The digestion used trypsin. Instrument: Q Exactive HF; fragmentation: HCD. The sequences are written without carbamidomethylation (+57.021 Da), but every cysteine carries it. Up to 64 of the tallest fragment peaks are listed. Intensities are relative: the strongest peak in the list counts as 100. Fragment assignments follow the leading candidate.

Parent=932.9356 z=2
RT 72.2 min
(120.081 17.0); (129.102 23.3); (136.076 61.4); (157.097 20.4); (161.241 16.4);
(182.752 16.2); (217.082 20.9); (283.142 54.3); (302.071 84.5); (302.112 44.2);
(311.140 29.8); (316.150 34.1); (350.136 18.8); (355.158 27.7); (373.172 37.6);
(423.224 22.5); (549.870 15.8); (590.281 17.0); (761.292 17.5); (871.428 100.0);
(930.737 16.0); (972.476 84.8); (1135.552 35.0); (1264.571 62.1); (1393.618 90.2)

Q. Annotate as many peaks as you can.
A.
423.22,y3
871.43,y7
972.48,y8
1135.55,y9
1264.57,y10
1393.62,y11
157.10,b2
373.17,b4
355.16,b4-H2O
129.10,a2
217.08,int(SE)
316.15,int(VSE)
120.08,F immonium
136.08,Y immonium

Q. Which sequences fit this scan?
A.
1. GVSEVEEYTPDHVFEK 99%

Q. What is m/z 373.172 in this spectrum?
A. m/z 373.172 is identified as b4, representing the first 4 residues (GVSE), charge 1+.

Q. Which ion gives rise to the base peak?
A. m/z 871.428: y7, the last 7 residues (PDHVFEK), charge 1+.